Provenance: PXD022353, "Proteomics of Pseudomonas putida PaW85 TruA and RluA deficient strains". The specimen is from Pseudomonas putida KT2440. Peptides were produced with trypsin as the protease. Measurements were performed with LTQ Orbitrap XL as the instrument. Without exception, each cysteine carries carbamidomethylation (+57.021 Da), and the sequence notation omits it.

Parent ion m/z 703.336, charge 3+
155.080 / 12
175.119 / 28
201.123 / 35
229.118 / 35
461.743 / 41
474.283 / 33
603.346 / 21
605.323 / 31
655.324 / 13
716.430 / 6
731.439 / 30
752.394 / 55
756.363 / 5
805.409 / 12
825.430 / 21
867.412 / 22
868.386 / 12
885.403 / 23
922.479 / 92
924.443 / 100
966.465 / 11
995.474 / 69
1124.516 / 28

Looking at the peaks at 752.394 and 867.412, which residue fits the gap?
Observed 115.018, residue mass 115.027, matched to aspartate (D).

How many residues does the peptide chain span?
Its length is 17 residues.

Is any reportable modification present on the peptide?
Modifications to report: none.

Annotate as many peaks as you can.
175.12 y1; 474.28 y3; 605.32 y4; 752.39 y5; 867.41 y6; 924.44 y7; 995.47 y8; 1124.52 y9; 756.36 b6; 885.40 b7; 868.39 b7-NH3; 966.47 b8-H2O; 201.12 int VE-CO; 229.12 int VE

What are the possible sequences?
#1 LNQDWVEVEAGDFMWLR (firm)

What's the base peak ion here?
At m/z 924.443 the ion is y7, which denotes the last 7 residues (GDFMWLR), charge 1+.

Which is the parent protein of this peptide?
S-ureidoglycine aminohydrolase (allE, Q88H35), residues 227 to 243.

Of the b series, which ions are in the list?
b6 and b7.

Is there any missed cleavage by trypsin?
Zero missed sites.